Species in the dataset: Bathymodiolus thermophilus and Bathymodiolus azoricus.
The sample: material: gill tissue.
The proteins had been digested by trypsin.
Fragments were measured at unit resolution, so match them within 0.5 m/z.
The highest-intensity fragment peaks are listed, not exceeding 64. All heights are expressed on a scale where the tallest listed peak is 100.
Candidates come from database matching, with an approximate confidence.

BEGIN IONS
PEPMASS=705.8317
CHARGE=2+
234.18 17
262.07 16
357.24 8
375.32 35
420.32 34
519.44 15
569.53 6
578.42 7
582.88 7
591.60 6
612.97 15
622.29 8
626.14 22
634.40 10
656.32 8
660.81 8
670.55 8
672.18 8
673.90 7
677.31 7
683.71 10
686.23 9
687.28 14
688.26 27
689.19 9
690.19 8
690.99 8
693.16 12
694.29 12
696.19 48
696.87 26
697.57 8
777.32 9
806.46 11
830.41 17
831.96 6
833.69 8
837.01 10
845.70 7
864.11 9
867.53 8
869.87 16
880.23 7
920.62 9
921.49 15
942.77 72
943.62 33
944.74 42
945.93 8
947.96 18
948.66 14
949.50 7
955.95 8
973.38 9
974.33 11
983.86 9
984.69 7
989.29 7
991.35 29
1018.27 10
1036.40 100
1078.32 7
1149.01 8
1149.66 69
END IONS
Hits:
1) NFIDDTADVSWK	secure
PTMs: none
Molecular formula: C63H91N15O22
Calculated mass: 1409.6463 Da
Backbone bonds with an ion: 7 of 11
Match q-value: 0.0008
Observed mass: 1409.649 Da
Peak identities: 234.18 -> a2, 262.07 -> b2, 357.24 -> b3-H2O, 375.32 -> b3, 420.32 -> y3, 519.44 -> y4, 634.40 -> y5, 688.26 -> b6-H2O or y6-NH3, 696.87 -> p-H2O++, 777.32 -> b7, 806.46 -> y7, 921.49 -> y8, 973.38 -> b9-H2O, 974.33 -> b9-NH3, 991.35 -> b9, 1036.40 -> y9, 1149.66 -> y10